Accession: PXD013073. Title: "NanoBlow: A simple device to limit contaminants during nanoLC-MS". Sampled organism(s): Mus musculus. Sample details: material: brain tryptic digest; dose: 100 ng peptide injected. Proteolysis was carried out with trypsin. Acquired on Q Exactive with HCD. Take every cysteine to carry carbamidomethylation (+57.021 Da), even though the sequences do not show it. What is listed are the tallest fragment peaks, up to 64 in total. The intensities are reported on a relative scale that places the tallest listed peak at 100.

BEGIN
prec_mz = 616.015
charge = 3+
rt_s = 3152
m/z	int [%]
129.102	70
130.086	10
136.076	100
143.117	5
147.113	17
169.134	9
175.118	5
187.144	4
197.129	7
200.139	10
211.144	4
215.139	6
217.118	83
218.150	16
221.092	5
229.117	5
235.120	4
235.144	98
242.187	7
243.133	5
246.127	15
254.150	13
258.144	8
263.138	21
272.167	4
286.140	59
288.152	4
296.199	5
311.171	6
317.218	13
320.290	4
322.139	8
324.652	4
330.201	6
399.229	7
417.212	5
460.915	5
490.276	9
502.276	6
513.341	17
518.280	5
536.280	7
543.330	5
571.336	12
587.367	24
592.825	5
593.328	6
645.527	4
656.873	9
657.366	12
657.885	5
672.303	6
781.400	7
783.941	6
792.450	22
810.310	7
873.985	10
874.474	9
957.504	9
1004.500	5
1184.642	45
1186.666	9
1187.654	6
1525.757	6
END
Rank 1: VYGTIKPAFNQNPVVAK
Match confidence: secure, 99%
Mods: none
Calculated monoisotopic mass: 1845.0149 Da
Share of listed intensity explained: 57%
Backbone bonds with an ion: 8 of 16
Source protein: SH3 and multiple ankyrin repeat domains protein 2 (Shank2, Q80Z38)
Neutral mass: 1845.023 Da
Annotation:
y1-H2O	129.102
y1-NH3	130.086
Imm-Y	136.076
y1	147.113
PV-CO internal	169.134
TI-CO internal	187.144
PV internal	197.129
y2-H2O	200.139
TI internal	215.139
y2	218.150
YG internal	221.092
a2	235.144
IK internal	242.187
b2	263.138
PVV internal	296.199
NPV internal	311.171
y3	317.218
YGT internal	322.139
y5	513.341
y11 2+	592.825
y11 2+ isotope	593.328
y12 2+	656.873
y15-NH3 2+	783.941
y15 2+	792.450
y16 2+	873.985
y11	1184.642